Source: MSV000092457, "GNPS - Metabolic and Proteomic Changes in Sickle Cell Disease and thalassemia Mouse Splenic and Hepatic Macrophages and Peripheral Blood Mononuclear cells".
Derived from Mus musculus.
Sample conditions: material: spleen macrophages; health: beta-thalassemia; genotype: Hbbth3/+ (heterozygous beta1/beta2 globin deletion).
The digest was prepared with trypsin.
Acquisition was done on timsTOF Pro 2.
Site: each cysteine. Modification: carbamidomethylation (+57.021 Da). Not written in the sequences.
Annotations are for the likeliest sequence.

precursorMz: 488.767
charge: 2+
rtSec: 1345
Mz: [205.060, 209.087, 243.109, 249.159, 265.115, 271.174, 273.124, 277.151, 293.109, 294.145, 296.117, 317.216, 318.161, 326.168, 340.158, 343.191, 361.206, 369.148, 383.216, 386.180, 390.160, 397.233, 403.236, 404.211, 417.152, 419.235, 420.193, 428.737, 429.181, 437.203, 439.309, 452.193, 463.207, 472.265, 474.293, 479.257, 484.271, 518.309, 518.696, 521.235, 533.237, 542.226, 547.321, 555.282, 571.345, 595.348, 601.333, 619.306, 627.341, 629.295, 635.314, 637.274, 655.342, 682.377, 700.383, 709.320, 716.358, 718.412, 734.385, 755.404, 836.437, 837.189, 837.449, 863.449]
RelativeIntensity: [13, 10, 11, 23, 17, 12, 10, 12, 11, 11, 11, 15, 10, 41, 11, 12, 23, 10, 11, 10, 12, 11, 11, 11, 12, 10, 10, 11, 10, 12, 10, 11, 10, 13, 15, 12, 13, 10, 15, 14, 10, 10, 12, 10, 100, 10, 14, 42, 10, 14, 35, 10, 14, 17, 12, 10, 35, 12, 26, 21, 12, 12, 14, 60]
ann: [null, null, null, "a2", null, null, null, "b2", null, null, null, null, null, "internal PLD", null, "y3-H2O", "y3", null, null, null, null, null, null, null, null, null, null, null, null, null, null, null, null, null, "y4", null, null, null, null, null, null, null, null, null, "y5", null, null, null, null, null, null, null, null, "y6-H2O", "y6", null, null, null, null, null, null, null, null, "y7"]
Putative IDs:
- IYEPLDVK	0.99
Mods: none
Calculated monoisotopic mass: 975.5277 Da
Explained intensity: 30%
Protein's organism: Mus musculus
Neutral mass: 975.519 Da